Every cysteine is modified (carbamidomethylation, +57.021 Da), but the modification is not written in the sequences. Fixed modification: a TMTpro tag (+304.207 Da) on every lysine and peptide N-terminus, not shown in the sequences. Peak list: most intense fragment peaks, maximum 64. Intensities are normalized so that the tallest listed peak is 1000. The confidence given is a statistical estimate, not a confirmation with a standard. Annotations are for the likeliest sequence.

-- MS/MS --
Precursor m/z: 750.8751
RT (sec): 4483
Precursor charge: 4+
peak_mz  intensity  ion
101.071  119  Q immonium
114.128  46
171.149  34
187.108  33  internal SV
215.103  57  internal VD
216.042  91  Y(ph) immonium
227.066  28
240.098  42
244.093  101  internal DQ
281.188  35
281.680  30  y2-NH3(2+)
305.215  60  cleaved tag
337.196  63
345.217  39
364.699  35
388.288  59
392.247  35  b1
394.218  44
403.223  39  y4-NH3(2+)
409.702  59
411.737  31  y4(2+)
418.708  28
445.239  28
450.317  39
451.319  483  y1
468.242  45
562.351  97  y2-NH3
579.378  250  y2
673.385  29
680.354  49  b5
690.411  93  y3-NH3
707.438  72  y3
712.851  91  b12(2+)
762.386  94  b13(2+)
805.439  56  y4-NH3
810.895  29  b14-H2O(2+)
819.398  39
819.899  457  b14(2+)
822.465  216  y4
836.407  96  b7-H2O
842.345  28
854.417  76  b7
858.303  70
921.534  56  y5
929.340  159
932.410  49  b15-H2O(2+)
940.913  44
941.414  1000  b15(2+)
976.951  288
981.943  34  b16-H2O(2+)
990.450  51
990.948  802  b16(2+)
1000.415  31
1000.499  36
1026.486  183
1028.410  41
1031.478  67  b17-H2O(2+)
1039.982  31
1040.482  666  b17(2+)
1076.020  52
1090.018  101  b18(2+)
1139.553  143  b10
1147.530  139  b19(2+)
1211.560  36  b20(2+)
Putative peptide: SSGSGSSVADERVDY(ph)VVVDQQK
Confidence: near certain
Not ruled out: none close
Elemental formula: C111[13C]14H205N30[15N]4O48P | Explained intensity: 77% | From protein: GRB2-associated-binding protein 1 (GAB1, Q13480) | Observed mass: 2999.471 Da

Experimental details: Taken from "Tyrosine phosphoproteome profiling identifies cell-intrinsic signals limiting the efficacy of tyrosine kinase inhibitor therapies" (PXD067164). Biological source: Homo sapiens. Urea lysis, reduction/alkylation, trypsin digestion, C18 desalting, TMTpro labelling and pooling, anti-phosphotyrosine (4G10, PT-66) immunoprecipitation plus Fe-NTA enrichment; 140-min C18 nanoLC gradient, DDA on Orbitrap Exploris 480. Sample conditions: material: cultured cancer cells; medium: RPMI-1640 with 10% FBS; extract: phosphotyrosine peptide immunoprecipitation then Fe-NTA enrichment. Proteins were digested with trypsin. Mass spectrometer: Orbitrap Exploris 480. Fragmentation method: HCD.